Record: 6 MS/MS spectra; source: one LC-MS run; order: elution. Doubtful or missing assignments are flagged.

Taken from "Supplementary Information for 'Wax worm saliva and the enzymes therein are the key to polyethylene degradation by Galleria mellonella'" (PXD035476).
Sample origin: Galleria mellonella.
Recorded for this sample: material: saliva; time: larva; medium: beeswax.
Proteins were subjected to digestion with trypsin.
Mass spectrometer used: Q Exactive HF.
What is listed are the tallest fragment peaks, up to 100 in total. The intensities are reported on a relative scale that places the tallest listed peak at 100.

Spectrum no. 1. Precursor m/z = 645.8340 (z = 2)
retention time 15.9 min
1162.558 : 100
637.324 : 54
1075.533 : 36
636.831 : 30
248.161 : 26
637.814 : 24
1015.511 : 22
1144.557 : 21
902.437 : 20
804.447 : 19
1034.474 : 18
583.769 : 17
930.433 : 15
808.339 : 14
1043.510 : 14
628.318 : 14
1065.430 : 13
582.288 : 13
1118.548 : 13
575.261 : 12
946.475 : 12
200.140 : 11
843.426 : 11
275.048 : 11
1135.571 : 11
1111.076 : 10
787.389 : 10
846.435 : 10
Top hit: KSETEFSVITK and a sodium ion in place of a proton (+21.982 Da), position not fixed by the fragments (probable, 90%)
Interpreted peaks: 248.161 [y2] | 636.831 [p-H2O++] | 637.324 [p-NH3++] | 930.433 [b8] | 946.475 [y8] | 1015.511 [a9] | 1043.510 [b9] | 1075.533 [y9] | 1144.557 [b10] | 1162.558 [y10]

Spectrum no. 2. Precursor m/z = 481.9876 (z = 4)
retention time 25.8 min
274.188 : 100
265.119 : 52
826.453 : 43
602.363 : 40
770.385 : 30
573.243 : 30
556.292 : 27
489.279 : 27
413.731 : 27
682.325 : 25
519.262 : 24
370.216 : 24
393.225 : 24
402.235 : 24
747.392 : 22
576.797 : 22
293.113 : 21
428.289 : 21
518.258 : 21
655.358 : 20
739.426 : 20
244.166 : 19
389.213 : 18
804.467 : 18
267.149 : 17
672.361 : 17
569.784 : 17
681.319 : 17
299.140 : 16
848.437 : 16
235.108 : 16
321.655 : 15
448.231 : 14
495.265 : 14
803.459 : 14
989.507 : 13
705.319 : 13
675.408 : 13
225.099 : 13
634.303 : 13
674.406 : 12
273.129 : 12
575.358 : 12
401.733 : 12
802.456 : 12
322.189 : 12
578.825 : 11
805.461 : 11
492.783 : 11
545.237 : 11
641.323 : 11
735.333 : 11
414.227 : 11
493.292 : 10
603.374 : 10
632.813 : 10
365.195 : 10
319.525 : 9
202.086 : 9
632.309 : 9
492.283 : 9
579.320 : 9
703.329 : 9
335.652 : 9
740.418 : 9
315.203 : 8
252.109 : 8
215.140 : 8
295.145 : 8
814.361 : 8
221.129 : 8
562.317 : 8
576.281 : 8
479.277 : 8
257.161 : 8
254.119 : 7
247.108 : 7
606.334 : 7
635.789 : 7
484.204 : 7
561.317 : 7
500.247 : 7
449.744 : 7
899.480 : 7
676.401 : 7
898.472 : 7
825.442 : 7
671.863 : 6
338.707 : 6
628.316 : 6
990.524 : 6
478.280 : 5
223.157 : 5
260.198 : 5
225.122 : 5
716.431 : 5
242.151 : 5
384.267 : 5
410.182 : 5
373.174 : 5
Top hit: GASHGYPVEEKDVYAFR (probable, 90%)
Interpreted peaks: 322.189 [y2] | 335.652 [b7++] | 393.225 [y3] | 410.182 [b5] | 449.744 [y7++] | 556.292 [y4] | 569.784 [y9-H2O++] | 573.243 [b6] | 628.316 [y10++] | 635.789 [b12++] | 655.358 [y5] | 770.385 [y6] | 898.472 [y7] | 899.480 [y7 M+1]

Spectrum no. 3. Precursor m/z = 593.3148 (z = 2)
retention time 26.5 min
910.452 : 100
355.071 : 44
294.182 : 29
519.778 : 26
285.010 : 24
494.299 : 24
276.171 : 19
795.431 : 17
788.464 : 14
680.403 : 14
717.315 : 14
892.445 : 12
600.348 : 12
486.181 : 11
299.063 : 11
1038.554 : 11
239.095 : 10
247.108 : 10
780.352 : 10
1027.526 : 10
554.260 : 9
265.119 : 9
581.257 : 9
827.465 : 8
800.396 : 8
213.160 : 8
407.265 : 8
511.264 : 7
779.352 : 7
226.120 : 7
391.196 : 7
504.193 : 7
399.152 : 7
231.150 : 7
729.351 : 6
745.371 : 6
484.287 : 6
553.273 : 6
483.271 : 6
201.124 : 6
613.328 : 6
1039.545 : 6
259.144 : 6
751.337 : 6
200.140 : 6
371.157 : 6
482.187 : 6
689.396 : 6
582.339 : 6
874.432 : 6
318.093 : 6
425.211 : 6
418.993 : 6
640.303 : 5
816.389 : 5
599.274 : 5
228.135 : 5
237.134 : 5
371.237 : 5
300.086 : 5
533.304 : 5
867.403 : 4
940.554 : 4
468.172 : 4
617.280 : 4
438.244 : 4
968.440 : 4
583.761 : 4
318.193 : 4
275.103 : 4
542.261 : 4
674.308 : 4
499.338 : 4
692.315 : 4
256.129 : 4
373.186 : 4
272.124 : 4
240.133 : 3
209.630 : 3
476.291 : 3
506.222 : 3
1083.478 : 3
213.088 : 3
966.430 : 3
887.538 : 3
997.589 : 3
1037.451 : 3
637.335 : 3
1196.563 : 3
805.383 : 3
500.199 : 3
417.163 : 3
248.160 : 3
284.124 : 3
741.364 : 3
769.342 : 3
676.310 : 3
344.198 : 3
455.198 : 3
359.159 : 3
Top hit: FKDDSVSLFK (confident, 99%)
Interpreted peaks: 259.144 [b2-NH3] | 276.171 [b2] | 294.182 [y2] | 300.086 [DDS-H2O internal] | 318.093 [DDS internal] | 359.159 [KDD internal] | 373.186 [b3-H2O] | 391.196 [b3] | 407.265 [y3] | 417.163 [DDSV internal] | 476.291 [y4-H2O] | 494.299 [y4] | 506.222 [b4] | 511.264 [y9-NH3++] | 519.778 [y9++] | 674.308 [b6-H2O] | 680.403 [y6] | 692.315 [b6] | 779.352 [b7] | 795.431 [y7] | 874.432 [b8-H2O] | 892.445 [b8] | 910.452 [y8] | 1038.554 [y9]

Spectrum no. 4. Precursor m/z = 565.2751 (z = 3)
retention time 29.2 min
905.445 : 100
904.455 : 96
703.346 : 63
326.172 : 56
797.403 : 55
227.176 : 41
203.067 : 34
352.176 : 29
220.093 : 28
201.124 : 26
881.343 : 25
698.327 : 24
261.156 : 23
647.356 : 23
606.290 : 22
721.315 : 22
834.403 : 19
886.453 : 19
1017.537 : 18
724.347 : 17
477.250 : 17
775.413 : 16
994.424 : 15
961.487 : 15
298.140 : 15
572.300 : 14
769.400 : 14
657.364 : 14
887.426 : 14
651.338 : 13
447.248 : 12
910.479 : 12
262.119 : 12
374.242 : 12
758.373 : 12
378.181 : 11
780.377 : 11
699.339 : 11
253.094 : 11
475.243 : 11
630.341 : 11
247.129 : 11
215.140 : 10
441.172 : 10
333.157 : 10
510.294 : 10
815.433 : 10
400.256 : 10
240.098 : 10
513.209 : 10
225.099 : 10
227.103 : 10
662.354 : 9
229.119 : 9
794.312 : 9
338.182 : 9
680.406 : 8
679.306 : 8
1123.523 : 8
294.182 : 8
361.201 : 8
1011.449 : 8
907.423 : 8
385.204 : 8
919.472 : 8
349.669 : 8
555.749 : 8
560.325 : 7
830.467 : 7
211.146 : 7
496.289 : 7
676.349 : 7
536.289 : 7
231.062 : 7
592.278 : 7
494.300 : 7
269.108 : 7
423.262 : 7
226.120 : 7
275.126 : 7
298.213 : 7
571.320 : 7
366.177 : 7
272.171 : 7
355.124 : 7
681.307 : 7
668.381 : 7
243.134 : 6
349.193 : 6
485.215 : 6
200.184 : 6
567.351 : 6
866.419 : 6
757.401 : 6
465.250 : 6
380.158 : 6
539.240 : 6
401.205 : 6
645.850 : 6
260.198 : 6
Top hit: LSHHMC(cam)DLKPLDLD (likely, 80%) / something else (unlikely, 20%)
Interpreted peaks: 201.124 [b2] | 229.119 [y2-H2O] | 247.129 [y2] | 338.182 [b3] | 441.172 [b7++] | 447.248 [a4] | 475.243 [b4] | 572.300 [y5] | 606.290 [b5] | 724.347 [b12++] | 881.343 [b7] | 910.479 [y8-H2O] | 994.424 [b8]

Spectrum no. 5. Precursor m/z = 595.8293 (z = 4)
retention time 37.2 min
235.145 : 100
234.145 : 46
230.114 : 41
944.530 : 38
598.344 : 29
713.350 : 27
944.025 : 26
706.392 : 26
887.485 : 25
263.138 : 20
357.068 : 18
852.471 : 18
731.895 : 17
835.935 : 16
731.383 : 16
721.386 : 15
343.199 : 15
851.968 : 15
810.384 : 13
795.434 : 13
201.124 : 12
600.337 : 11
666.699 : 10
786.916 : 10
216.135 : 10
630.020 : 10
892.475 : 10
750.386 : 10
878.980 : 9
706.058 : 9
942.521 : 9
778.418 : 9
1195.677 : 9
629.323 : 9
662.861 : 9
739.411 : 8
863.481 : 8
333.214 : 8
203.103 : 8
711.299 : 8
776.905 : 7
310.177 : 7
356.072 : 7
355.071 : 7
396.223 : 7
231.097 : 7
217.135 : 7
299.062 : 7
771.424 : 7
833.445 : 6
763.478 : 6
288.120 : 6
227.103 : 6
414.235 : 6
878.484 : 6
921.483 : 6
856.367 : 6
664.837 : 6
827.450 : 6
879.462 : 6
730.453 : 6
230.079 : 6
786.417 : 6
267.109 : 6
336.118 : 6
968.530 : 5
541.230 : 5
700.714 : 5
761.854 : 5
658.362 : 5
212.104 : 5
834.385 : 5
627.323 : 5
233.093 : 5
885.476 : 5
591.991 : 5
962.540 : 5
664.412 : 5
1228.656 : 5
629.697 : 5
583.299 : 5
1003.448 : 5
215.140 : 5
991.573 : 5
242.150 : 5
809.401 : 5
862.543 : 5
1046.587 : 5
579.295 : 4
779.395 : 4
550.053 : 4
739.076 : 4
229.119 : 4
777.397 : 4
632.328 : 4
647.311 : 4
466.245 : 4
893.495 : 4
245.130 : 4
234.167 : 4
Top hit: YVTQLALQHEPRPDGINLVSK as its M+2 isotope (confident, 99%)
Interpreted peaks: 201.124 [VT internal] | 212.104 [TQ-H2O internal] | 215.140 [y4-NH3++] | 216.135 [y2-H2O] | 227.103 [EP internal] | 230.114 [TQ internal] | 234.145 [y2] | 235.145 [a2] | 242.150 [QL internal] | 245.130 [b2-H2O] | 263.138 [b2] | 267.109 [HE internal] | 333.214 [y3] | 343.199 [TQL internal] | 414.235 [y8-H2O++] | 466.245 [PRPD internal] | 583.299 [b10-H2O++] | 591.991 [y16+++] | 598.344 [y11++] | 629.697 [y17+++] | 632.328 [b11-NH3++] | 658.362 [b6-H2O] | 662.861 [y12++] | 706.058 [y19+++] | 706.392 [y19+++ M+1] | 730.453 [y7] | 731.383 [y13++] | 739.076 [y20+++] | 739.411 [y20+++ M+1] | 786.417 [y14-H2O++] | 786.916 [y14-NH3++] | 795.434 [y14++] | 827.450 [y8-H2O] | 851.968 [y15++] | 852.471 [y15++ M+1] | 878.484 [y16-H2O++] | 878.980 [y16-NH3++] | 887.485 [y16++] | 942.521 [y9] | 944.025 [y17++] | 944.530 [y17++ M+1] | 1195.677 [y11]

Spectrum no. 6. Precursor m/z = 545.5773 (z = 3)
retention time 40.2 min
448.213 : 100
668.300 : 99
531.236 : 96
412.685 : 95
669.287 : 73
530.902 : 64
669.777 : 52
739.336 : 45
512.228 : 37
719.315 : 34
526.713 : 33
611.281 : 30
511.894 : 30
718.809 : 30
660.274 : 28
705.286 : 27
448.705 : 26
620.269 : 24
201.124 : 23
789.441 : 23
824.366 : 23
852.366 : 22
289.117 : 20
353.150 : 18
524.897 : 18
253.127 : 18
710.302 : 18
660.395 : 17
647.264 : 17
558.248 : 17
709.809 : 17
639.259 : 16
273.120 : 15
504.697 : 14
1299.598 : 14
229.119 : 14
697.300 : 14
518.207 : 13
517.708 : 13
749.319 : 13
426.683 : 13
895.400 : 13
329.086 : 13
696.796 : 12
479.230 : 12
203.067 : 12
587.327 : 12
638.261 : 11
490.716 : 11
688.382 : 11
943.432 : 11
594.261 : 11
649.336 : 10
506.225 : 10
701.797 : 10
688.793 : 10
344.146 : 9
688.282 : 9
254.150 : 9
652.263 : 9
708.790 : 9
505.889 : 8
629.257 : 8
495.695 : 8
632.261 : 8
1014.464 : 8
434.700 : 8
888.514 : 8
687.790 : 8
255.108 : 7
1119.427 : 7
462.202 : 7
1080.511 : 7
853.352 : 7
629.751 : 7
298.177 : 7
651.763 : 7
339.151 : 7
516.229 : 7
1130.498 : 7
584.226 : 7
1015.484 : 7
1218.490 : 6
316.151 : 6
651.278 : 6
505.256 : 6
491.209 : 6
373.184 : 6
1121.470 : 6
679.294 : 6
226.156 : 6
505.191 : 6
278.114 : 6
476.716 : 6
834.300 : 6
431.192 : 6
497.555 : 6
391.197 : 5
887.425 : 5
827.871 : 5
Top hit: TPVGLDAGFAGYGTDR with a calcium ion in place of two protons (+37.947 Da); the site is not settled (probable, 90%)
Interpreted peaks: 254.150 [PVG internal] | 273.120 [y2-NH3] | 278.114 [GYG internal] | 298.177 [b3] | 373.184 [y3-H2O] | 391.197 [y3] | 431.192 [y4-NH3] | 434.700 [y8-H2O++] | 448.213 [y4] | 511.894 [y15+++] | 512.228 [y15+++ M+1] | 584.226 [y11++] | 594.261 [y5-NH3] | 611.281 [y5] | 632.261 [y12-NH3++] | 651.278 [y6-NH3] | 660.274 [y13-H2O++] | 668.300 [y6] | 669.287 [y13++] | 709.809 [y14-H2O++] | 710.302 [y14-NH3++] | 718.809 [y14++] | 719.315 [y14++ M+1] | 739.336 [y7] | 749.319 [b8] | 943.432 [y9] | 1014.464 [y10]